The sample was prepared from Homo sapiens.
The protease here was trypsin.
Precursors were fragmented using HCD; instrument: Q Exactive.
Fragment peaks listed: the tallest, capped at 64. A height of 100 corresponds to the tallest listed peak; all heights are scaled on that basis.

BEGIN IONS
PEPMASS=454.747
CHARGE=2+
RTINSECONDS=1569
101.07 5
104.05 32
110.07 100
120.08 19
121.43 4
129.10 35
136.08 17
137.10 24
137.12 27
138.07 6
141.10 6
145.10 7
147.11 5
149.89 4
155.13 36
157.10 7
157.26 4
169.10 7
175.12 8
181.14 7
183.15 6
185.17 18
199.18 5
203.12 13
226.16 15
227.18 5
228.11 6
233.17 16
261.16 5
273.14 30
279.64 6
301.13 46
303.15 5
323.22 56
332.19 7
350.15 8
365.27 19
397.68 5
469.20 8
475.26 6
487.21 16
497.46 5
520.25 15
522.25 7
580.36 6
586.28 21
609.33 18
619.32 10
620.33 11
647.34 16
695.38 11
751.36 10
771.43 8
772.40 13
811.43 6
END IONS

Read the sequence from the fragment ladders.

In neutral form, the 2+ precursor at m/z 454.747 has a mass of 907.479 Da.

Reading from the C-terminal end, the y series starts at water plus a proton (19.018):
y1 155.13: +136.11 = K(+8.01)
y2 226.16: +71.03 = A
y3 323.22: +97.06 = P
y 771.43: +448.21 = an unassigned stretch
Remainder from the last y ion to MH+: 137.06 = H

b ladder from the N-terminus, baseline proton = 1.007:
b2 301.13: +300.12 = a mass that would fit H + Y, or N + W
b3 487.21: +186.08 = W
b4 586.28: +99.07 = V
Gap between the last b ion and the whole peptide (MH+, less water): 304.20 = an unassigned stretch

Between the cleavages of b 301.13 and y 771.43, by the precursor mass: 163.07 = Y

With a calculated mass of 907.480 Da, HYWVPAK(+8.01) is the matched peptide.

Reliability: confident
Fragment ions:
110.07	Imm-H
136.08	Imm-Y
137.12	y(1)-H2O
141.10	internal PA-CO
155.13	y(1)
169.10	internal PA
226.16	y(2)
273.14	a(2)
301.13	b(2)
323.22	y(3)
350.15	internal YW
469.20	b(3)-H2O
487.21	b(3)
586.28	b(4)
771.43	y(6)